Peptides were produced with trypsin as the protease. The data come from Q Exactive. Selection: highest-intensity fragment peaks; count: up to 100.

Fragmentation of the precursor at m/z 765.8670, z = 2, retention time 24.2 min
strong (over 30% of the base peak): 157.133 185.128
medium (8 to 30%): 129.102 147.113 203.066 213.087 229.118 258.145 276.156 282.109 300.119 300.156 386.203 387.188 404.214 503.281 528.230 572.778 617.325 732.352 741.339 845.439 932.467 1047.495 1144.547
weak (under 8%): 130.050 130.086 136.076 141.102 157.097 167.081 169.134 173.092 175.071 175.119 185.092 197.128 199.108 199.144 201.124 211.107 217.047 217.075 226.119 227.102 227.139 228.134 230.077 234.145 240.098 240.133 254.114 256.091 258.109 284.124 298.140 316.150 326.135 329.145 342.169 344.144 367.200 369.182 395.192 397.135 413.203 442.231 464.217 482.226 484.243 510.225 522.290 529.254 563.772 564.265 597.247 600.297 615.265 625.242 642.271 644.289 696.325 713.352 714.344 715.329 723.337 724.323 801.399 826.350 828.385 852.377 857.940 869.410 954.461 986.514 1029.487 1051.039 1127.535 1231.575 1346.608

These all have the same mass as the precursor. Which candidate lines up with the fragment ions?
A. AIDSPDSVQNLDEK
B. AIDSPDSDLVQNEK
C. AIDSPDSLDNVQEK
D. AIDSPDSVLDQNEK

Select C (AIDSPDSLDNVQEK). Ion matches (b and y): 13 for A, 14 for B, 17 for C and 13 for D.

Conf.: 0.99
What each peak is:
129.10,y1-H2O
130.09,y1-NH3
147.11,y1
157.10,SP-CO internal
157.13,a2
167.08,SP-H2O internal
175.07,DS-CO internal
185.09,SP internal
185.13,b2
201.12,SL internal
203.07,DS internal
213.09,PD internal
228.13,VQ internal
229.12,ID internal
230.08,DN internal
240.10,QE-H2O internal
258.11,QE internal
258.15,y2-H2O
276.16,y2
282.11,DSP-H2O internal
298.14,IDS-H2O internal
300.12,DSP internal
300.16,b3
316.15,IDS internal
329.15,DNV internal
386.20,y3-H2O
387.19,b4
404.21,y3
413.20,IDSP internal
442.23,LDNV internal
484.24,b5
503.28,y4
528.23,PDSLD internal
563.77,y10-H2O²⁺
564.27,y10-NH3²⁺
572.78,y10²⁺
600.30,y5-NH3
617.33,y5
642.27,PDSLDN internal
714.34,y6-H2O
715.33,y6-NH3
732.35,y6
845.44,y7
932.47,y8
1029.49,y9-H2O
1047.50,y9
1144.55,y10
1231.58,y11
1346.61,y12